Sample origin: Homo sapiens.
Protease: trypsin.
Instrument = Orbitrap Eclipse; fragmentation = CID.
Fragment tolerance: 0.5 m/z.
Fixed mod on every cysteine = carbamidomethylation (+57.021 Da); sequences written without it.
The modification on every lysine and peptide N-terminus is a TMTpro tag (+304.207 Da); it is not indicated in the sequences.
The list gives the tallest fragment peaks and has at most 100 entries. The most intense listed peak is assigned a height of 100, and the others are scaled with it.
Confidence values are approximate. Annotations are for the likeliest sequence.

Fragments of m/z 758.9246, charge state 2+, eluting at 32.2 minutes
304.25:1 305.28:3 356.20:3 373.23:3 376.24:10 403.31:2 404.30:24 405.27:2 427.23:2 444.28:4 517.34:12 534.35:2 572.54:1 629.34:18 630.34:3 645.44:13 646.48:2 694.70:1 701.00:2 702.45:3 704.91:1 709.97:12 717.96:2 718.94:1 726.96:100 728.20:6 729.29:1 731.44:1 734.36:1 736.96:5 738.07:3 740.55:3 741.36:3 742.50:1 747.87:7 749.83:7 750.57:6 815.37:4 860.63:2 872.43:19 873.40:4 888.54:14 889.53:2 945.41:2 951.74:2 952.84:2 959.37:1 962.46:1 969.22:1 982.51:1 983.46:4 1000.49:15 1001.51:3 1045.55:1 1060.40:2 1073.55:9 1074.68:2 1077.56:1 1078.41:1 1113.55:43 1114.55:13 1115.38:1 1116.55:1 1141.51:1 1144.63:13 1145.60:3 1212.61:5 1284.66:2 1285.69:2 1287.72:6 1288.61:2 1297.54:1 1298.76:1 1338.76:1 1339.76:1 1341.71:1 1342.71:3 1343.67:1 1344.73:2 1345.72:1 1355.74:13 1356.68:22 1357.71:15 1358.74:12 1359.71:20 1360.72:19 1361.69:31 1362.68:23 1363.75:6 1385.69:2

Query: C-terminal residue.
R (arginine).

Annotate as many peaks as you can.
373.23 -> y3, 444.28 -> y4, 629.34 -> y6, 815.37 -> y8, 872.43 -> y9, 1000.49 -> y10, 1113.55 -> y11, 404.30 -> b1, 517.34 -> b2, 645.44 -> b3, 702.45 -> b4, 888.54 -> b6, 1073.55 -> b8, 1144.63 -> b9, 1342.71 -> b11, 356.20 -> y3-17, 427.23 -> y4-17, 983.46 -> y10-17, 376.24 -> a1, 405.27 -> b1 iso1, 630.34 -> y6 iso1, 646.48 -> b3 iso1, 873.40 -> y9 iso1, 889.53 -> b6 iso1, 1001.51 -> y10 iso1, 1074.68 -> b8 iso1, 1114.55 -> y11 iso1, 1145.60 -> b9 iso1, 1343.67 -> b11 iso1

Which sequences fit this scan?
VLQGGEGQAPTR (confident, 99%)

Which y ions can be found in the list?
y3, y4, y6, y8, y9, y10 and y11.

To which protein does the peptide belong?
Acetyl-CoA acetyltransferase, mitochondrial (ACAT1, P24752), residues 94 to 105.